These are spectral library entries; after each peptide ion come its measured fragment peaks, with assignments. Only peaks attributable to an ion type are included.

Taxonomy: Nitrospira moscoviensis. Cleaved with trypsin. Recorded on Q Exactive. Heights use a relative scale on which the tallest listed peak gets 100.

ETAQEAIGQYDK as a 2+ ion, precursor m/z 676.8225
	101.072 | 41 imm(Q)
	102.055 | 15 a1
	129.103 | 92 y1-H2O
	130.087 | 38 y1-NH3
	136.076 | 16 imm(Y)
	147.113 | 56 y1
	157.134 | 21 internal AI-CO
	185.129 | 24 internal AI
	186.088 | 30 internal GQ
	200.103 | 59 internal AQ
	203.103 | 22 a2
	213.087 | 46 b2-H2O
	231.098 | 18 b2
	258.109 | 24 internal QE
	262.140 | 36 y2
	284.124 | 34 b3-H2O
	299.172 | 14 internal IGQ
	301.151 | 30 internal TAQ
	329.146 | 27 internal AQE
	412.183 | 18 b4-H2O
	425.204 | 57 y3
	541.224 | 17 b5-H2O
	610.284 | 100 y5
	723.369 | 41 y6
	794.406 | 47 y7
	923.444 | 36 y8
	1034.482 | 16 y9-NH3
Estimated confidence: 0.99

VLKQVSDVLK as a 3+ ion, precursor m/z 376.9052
	84.045 | 4 imm(Q-NH3)
	84.082 | 48 imm(K-NH3)
	86.097 | 50 imm(L/I)
	101.072 | 3 imm(Q)
	129.103 | 100 y1-H2O
	130.087 | 18 y1-NH3
	147.113 | 27 y1
	185.165 | 22 a2
	187.108 | 5 internal VS
	200.141 | 3 internal QV-CO
	203.067 | 3 internal SD
	213.160 | 4 b2
	215.103 | 4 internal DV
	228.135 | 3 internal QV
	242.187 | 10 y2-H2O
	260.197 | 18 y2
	302.135 | 12 internal VSD
	359.267 | 8 y3
	370.246 | 5 internal LKQ
	430.193 | 4 internal QVSD
	441.319 | 4 a4
	458.777 | 3 y8++
	469.314 | 6 b4
	474.292 | 6 y4
	561.325 | 11 y5
	660.395 | 7 y6
	770.440 | 6 b7
	771.428 | 10 y7-NH3
	788.451 | 7 y7
Estimated confidence: 0.99

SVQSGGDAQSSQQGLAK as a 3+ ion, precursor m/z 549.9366
	129.103 | 21 y1-H2O
	130.087 | 11 y1-NH3
	145.061 | 4 internal SG
	147.113 | 20 y1
	159.113 | 100 a2
	187.108 | 26 b2
	188.104 | 4 internal QS-CO
	198.088 | 9 internal QS-H2O
	200.104 | 6 internal AQ
	216.098 | 14 internal QS
	218.150 | 25 y2
	230.078 | 11 internal GGD
	301.115 | 5 internal GGDA
	315.167 | 12 b3
	317.110 | 7 internal SGGD
	331.235 | 5 y3
	388.256 | 21 y4
	499.290 | 8 y5-NH3
	516.315 | 10 y5
	627.347 | 9 y6-NH3
	631.268 | 9 b7
	644.372 | 8 y6
	731.406 | 17 y7
	818.437 | 32 y8
	929.475 | 6 y9-NH3
Estimated confidence: 0.99

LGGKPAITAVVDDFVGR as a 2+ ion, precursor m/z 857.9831
	120.081 | 26 imm(F)
	141.102 | 12 internal PA-CO
	158.093 | 7 y1-NH3
	169.097 | 24 internal PA
	171.114 | 15 b2
	175.120 | 33 y1
	186.124 | 84 internal GK
	228.135 | 12 b3
	243.146 | 33 internal GGK
	282.180 | 12 internal PAI
	356.231 | 13 b4
	478.277 | 25 y4
	524.322 | 8 b6
	593.303 | 26 y5
	637.407 | 8 b7
	807.407 | 13 y7
	906.470 | 10 y8
	977.506 | 15 y9
	1078.555 | 35 y10
	1191.637 | 18 y11
	1262.675 | 9 y12
	1359.731 | 100 y13
Estimated confidence: 0.99

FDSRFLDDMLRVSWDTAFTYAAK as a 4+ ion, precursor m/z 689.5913
	200.139 | 13 y2-H2O
	218.150 | 48 y2
	221.129 | 13 internal FT-CO
	235.108 | 30 a2
	237.124 | 18 internal TY-CO
	249.124 | 13 internal FT
	265.119 | 17 internal TY
	289.188 | 60 y3
	336.156 | 24 internal TYA
	452.251 | 51 y4
	483.224 | 11 internal AFTY
	553.299 | 70 y5
	682.356 | 11 y6-H2O
	698.839 | 11 b11++
	700.368 | 100 y6
	771.409 | 31 y7
	791.889 | 18 b13++
	872.449 | 17 y8
	881.418 | 29 b7
	942.443 | 66 b15++
	983.960 | 19 b16-H2O++
	996.444 | 35 b8
Estimated confidence: 0.90